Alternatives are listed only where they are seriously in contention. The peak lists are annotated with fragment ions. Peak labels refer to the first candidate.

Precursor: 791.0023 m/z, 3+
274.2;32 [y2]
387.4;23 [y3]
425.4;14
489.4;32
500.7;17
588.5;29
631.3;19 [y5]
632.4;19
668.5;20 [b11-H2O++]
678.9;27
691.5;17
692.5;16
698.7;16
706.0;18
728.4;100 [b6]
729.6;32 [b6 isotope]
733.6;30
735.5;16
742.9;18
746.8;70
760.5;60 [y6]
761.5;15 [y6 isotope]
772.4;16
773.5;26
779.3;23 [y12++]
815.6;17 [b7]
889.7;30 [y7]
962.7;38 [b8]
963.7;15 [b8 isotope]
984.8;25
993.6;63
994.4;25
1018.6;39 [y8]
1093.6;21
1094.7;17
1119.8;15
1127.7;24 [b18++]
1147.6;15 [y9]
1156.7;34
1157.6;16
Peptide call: [Gln->pyro-Glu]-QPDKEFSFM[Oxidation]DEEEEDEIRV
How sure: 99%
Elemental formula: C101H147N23O41S
Calculated monoisotopic mass: 2369.9846 Da
Precursor mass error: +0.2 ppm
Share of listed intensity explained: 46%
Bonds covered: 11 of 18
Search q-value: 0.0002
Protein's organism: Homo sapiens
Neutral mass: 2369.985 Da

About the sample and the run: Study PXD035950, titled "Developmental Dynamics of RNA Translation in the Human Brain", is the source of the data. Sample: Homo sapiens. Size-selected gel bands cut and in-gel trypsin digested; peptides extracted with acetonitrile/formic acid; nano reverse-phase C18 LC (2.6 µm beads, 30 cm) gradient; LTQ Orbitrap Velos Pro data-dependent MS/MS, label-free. Experimental condition: material: cerebral cortex; time: prenatal. The proteins had been digested by trypsin. The measurements used LTQ Orbitrap Velos as the mass spectrometer and CID for fragmentation. Low-resolution MS/MS; allow 0.5 m/z on fragment masses.